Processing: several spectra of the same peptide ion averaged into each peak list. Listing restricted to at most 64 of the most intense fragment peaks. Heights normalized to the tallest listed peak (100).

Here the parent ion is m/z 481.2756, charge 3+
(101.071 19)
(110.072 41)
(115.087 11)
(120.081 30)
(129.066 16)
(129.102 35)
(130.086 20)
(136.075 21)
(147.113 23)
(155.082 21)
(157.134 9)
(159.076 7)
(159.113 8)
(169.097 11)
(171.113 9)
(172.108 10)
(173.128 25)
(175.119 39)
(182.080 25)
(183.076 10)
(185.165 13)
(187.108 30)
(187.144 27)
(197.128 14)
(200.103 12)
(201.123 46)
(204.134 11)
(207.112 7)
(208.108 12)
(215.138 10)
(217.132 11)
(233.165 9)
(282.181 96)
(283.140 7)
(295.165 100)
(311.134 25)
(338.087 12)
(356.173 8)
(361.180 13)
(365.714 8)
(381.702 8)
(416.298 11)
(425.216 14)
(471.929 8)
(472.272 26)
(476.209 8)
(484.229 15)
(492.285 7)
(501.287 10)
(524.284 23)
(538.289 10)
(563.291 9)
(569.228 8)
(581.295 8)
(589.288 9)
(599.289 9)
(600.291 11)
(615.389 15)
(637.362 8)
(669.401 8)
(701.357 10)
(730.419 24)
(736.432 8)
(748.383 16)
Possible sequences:
1. QAQIGTIDAQIKR (confidence 99%)
Mods: none
Chemical formula: C61H108N20O20
Share of listed intensity explained: 17%
Bond coverage: 6 of 12
Source protein: Macrolide export protein MacA (macA, P75830)
Protein's organism: Escherichia coli
Residues the ladder does not order: Q1-A2, Q3-I4, G5-I7, A9-Q10, I11-K12
Fragment annotation: 175.119: y1 | 416.298: y3 | 615.389: y5 | 730.419: y6 | 365.714: y6^2 | 501.287: y9^2 | 200.103: b2 | 492.285: y9-18^2 | 183.076: b2-17 | 311.134: b3-17 | 101.071: a1 | 172.108: a2

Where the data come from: Sample species: Escherichia coli. Fragmentation = HCD.